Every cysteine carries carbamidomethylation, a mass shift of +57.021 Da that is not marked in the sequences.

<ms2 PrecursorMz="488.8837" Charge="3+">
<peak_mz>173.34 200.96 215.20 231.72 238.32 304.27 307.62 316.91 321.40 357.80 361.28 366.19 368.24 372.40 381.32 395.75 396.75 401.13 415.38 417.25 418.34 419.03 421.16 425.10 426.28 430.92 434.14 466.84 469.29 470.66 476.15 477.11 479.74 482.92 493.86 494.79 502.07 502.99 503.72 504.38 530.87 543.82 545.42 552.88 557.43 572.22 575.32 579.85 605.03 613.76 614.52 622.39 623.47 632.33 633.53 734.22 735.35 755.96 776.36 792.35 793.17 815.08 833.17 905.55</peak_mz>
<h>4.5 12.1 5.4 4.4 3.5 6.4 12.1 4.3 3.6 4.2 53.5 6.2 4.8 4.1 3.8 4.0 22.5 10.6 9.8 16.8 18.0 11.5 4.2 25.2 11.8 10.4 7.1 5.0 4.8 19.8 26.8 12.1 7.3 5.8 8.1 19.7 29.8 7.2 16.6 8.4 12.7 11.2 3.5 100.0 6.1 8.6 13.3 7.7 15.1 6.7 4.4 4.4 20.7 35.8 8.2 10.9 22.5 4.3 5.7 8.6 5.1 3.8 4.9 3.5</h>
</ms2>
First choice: S[+79.9663]APPEDGVGITGER
Confidence: 99%
Competing matches: n/a
Calculated mass: 1463.6294 Da | Bond coverage: 7 of 13 | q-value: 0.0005 | Precursor neutral mass: 1463.629 Da
Fragment assignments:
y2 304.27
y3 361.28
y7^2 366.19
b9-H3PO4^2 396.75
b8^2 417.25
b10^2 502.07
b11-H3PO4^2 503.72
b11-H2O^2 543.82
b11^2 552.88
b12-H2O^2 572.22
y5 575.32
y12-H2O^2 605.03
y12^2 613.76
y6 632.33
y6 iso1 633.53
b7 734.22
b8-H3PO4 735.35
b9-H3PO4 792.35
b9-H3PO4 iso1 793.17
b8 833.17
b10-H3PO4 905.55

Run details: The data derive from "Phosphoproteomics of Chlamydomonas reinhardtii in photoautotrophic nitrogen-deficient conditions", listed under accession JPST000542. Phosphopeptide-enriched digests of Chlamydomonas cells analysed by LC-MS/MS on an LTQ Orbitrap. The sample: organism: Chlamydomonas reinhardtii; material: cells; genotype: tar1-1 mutant; medium: photoautotrophic, nitrogen-deficient, air with 5% CO2. The digest was prepared with trypsin. Note that the instrument was LTQ Orbitrap. Fragment m/z values are accurate only to about 0.5.